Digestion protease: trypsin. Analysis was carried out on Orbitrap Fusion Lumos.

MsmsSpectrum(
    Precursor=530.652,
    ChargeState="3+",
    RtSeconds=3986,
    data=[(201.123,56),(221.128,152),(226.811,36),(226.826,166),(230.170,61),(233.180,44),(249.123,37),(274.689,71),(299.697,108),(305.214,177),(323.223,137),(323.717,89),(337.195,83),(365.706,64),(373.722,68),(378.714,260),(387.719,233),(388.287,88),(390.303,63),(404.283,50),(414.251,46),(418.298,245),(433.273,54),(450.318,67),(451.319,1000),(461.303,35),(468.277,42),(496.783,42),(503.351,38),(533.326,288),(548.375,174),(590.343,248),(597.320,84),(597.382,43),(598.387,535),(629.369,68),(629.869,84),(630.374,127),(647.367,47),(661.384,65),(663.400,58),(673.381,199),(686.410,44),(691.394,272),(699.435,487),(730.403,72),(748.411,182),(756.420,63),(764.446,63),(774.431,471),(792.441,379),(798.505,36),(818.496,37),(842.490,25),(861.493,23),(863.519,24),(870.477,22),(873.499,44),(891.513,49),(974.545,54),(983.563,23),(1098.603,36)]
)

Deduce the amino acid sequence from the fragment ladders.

The neutral mass of the precursor (m/z 530.652, 3+) is 1588.934 Da.

y series, read from the C-terminus, starting from water plus a proton (19.018):
y1 451.319: +432.301 = K(+304.21)
y2 598.387: +147.068 = F
y3 699.435: +101.048 = T
y4 798.505: +99.070 = V
Delta mass, final y ion to intact peptide (MH+): 791.44 = a gap (residues unknown)

b series, reading in from the N-terminus, initial value a proton (1.007):
b1 418.298: +417.291 = L/I with the terminal +304.21
b2 533.326: +115.028 = perhaps D
b3 590.343: +57.017 = G
b4 691.394: +101.051 = T
b5 792.441: +101.047 = T
b6 891.513: +99.072 = V
MH+ minus water minus the last b ion: 680.42 = a gap (residues unknown)

The steps fix [+304.2071]-L{115.028}GTTVTFK[+304.2071], where a mass stands for residues that they leave open. L = Leu or Ile.

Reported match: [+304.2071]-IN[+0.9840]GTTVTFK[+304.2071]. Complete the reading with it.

115.028 Da is N[+0.9840], whose residues add up to 115.027.
Whole peptide: calculated 1588.932 Da, measured 1588.934.

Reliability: confident, 99%
Labelled peaks:
- int(TV), 201.123
- int(TF-CO), 221.128
- int(TF), 249.123
- y2²⁺, 299.697
- tag ion, 305.214
- a1, 390.303
- b1, 418.298
- y1, 451.319
- b2, 533.326
- b3, 590.343
- y2, 598.387
- a4, 663.400
- b4-H2O, 673.381
- b4, 691.394
- y3, 699.435
- a5, 764.446
- b5-H2O, 774.431
- b5, 792.441
- y4, 798.505
- a6, 863.519
- b6-H2O, 873.499
- b6, 891.513
- b7-H2O, 974.545
- y6-NH3, 983.563